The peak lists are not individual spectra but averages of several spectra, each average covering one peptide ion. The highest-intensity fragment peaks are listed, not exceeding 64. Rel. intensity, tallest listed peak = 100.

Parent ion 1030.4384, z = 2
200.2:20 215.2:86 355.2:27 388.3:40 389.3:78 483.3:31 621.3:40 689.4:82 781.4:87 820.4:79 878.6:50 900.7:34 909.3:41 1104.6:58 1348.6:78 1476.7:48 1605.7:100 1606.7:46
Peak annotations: 621.3 y5; 781.4 y6 +C[+57.0215]; 1104.6 y9 +EGH; 1348.6 y11 +DE; 1476.7 y12 +Q; 1605.7 y13 +E; 909.3 y15 2+ +LV; 215.2 a2; 1606.7 y13 M+1
Leading candidate: LELVEQDEEGHC[+57.0215]NAEC[+57.0215]K (0.90)
PTMs: carbamidomethylation on C12 and carbamidomethylation on C16; Chemical formula: C82H130N24O34S2; Intensity explained: 57%; Bond coverage: 7 of 16

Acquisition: Biological source: Zea mays. The technique used to fragment the peptides was HCD. Fragment m/z values are accurate only to about 0.5.